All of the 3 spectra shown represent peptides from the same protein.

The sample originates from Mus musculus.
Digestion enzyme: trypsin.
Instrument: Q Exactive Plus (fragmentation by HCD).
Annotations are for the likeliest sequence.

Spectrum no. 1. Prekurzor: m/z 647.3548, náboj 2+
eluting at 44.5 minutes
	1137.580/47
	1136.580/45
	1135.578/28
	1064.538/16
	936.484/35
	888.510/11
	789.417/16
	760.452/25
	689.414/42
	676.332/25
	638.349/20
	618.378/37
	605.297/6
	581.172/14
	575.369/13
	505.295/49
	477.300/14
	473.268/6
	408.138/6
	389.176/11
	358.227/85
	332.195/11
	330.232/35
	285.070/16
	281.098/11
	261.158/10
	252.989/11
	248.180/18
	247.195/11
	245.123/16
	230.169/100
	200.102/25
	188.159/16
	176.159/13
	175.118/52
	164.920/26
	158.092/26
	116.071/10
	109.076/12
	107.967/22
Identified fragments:
| m/z | ion |
|---|---|
| 175.118 | y1 +R |
| 605.297 | y6 |
| 676.332 | y7 +A |
| 789.417 | y8 +I |
| 936.484 | y9 +F |
| 358.227 | b1 +[TMT6plex]-Q |
| 505.295 | b2 +F |
| 618.378 | b3 +I |
| 689.414 | b4 +A |
| 760.452 | b5 +A |
| 888.510 | b6 +Q |
| 158.092 | y1-17 |
| 245.123 | y2-17 |
| 389.176 | y4-17 |
| 330.232 | a1 |
| 477.300 | a2 |
| 638.349 | precursor-18(2+) |
| 200.102 | internal AQ |
| 261.158 | internal FI |
| 332.195 | internal FIA |
| 230.169 | intact tag |
Peptide: [TMT6plex]-QFIAAQGSSR
Estimated confidence: very high

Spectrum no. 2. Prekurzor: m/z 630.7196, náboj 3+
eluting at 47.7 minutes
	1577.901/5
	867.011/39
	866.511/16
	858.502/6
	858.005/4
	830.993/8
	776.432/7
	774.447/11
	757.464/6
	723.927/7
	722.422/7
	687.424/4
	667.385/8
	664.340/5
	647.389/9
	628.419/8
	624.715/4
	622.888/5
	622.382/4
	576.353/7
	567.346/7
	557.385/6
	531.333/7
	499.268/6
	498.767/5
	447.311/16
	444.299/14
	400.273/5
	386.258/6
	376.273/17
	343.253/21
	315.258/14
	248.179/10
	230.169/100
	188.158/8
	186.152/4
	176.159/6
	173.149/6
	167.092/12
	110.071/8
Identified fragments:
| m/z | ion |
|---|---|
| 376.273 | y1 +K[TMT6plex] |
| 447.311 | y2 +A |
| 576.353 | y3 +E |
| 647.389 | y4 +A |
| 776.432 | y5 +E |
| 567.346 | y6(2+) +K[TMT6plex] |
| 667.385 | y8(2+) +AE |
| 723.927 | y9(2+) +I |
| 774.447 | y10(2+) +T |
| 343.253 | b1 +[TMT6plex]-L |
| 444.299 | b2 +T |
| 557.385 | b3 +I |
| 628.419 | b4 +A |
| 757.464 | b5 +E |
| 622.382 | b7(2+) +K[TMT6plex]E |
| 722.422 | b9(2+) +AE |
| 315.258 | a1 |
| 624.715 | precursor-18(3+) |
| 230.169 | intact tag |
| 622.888 | b7(2+) iso1 |
Peptide: [TMT6plex]-LTIAEK[TMT6plex]EAEAK[TMT6plex]
Estimated confidence: very high

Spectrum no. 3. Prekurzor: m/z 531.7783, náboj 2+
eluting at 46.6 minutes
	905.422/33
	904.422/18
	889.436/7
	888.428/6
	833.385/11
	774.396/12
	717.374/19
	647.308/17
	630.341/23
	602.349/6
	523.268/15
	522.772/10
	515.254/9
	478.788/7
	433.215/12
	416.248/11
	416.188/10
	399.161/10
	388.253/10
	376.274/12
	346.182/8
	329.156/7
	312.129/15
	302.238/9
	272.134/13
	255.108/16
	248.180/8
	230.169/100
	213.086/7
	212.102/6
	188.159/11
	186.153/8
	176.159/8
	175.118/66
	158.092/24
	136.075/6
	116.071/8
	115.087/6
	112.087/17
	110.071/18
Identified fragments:
| m/z | ion |
|---|---|
| 175.118 | y1 +R |
| 346.182 | y3 +GN |
| 433.215 | y4 +S |
| 647.308 | y6 +DV |
| 416.248 | b1 +[TMT6plex]-W |
| 630.341 | b3 +DV |
| 717.374 | b4 +S |
| 774.396 | b5 +G |
| 158.092 | y1-17 |
| 272.134 | y2-17 |
| 329.156 | y3-17 |
| 416.188 | y4-17 |
| 515.254 | y5-17 |
| 388.253 | a1 |
| 602.349 | a3 |
| 522.772 | precursor-18(2+) |
| 523.268 | precursor-17(2+) |
| 112.087 | imm. R-17 |
| 230.169 | intact tag |
Peptide: [TMT6plex]-WDVSGNR
Estimated confidence: very high

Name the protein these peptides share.
Bifunctional glutamate/proline--tRNA ligase (Eprs1, Q8CGC7).